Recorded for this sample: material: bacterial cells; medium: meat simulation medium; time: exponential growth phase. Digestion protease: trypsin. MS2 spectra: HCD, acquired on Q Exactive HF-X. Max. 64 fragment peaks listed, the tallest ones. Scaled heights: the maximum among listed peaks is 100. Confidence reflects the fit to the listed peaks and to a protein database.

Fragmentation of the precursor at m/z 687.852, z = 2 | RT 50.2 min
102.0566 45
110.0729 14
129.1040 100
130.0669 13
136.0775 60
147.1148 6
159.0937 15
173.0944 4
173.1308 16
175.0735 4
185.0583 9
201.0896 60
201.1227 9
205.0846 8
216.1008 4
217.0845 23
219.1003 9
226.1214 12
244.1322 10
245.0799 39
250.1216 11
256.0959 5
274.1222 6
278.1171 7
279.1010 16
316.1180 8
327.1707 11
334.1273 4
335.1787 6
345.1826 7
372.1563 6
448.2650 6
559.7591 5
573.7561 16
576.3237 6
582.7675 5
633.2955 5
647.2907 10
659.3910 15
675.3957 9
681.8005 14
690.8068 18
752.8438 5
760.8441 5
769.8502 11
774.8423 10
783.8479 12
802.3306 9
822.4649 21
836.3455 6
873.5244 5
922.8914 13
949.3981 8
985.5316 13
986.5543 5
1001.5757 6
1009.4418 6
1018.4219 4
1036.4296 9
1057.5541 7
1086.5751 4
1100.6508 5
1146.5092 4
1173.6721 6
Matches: {"SSNTYFVQLGMK": "90%"}
Mods: none | Formula: C61H95N15O19S | Theoretical neutral mass: 1373.6649 Da | Matched intensity: 29% | Bond coverage: 9 of 11 | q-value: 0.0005 | Measured neutral mass: 1373.689 Da | Order taken from the database: G10-M11
Fragment assignments:
ion	m/z
y1	147.1148
y3	335.1787
y4	448.2650
y5	576.3237
y6	675.3957
y7	822.4649
y8	985.5316
y9	1086.5751
b2	175.0735
y1-18	129.1040
b4-18	372.1563
imm. Y	136.0775